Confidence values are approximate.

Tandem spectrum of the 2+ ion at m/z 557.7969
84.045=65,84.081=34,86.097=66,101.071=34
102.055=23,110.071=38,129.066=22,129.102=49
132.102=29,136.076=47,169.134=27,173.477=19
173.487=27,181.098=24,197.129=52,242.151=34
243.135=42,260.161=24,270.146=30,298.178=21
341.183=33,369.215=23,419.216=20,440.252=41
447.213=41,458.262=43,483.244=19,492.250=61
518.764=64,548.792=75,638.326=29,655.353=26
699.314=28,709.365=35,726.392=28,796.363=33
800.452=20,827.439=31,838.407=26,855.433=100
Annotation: 132.102 y1+ +L; 260.161 y2+ +Q; 242.151 b2+ +QL; 655.353 b5+ +RQE; 726.392 b6+ +A; 855.433 b7+ +E; 492.250 b8++ +Q; 243.135 y2-NH3+; 638.326 b5-NH3+; 709.365 b6-NH3+; 838.407 b7-NH3+; 419.216 b7-H2O++; 483.244 b8-H2O++; 101.071 a1+; 827.439 a7+; 548.792 parent-H2O++; 84.045 immonium E-H2O; 86.097 immonium L/I; 102.055 immonium E
Potential peptides:
1) QLRQEAEQL: near certain
Calculated mass: 1113.5778 Da
Share of listed intensity explained: 52%
Bond coverage: 5 of 8
Neutral mass: 1113.579 Da

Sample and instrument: Species: Homo sapiens. Sample conditions: run type: fraction series; strain: SK-N-MC expressing HLA-A*02:01; material: cells; health: Ewing sarcoma; treatment: interferon gamma; dose: 100 IU/mL; time: 24 h; extract: HLA class I peptides (bb7.2 immunoprecipitation); fraction: 1. The peptides were measured without protease digestion. Fragmentation: HCD; instrument: Orbitrap Fusion.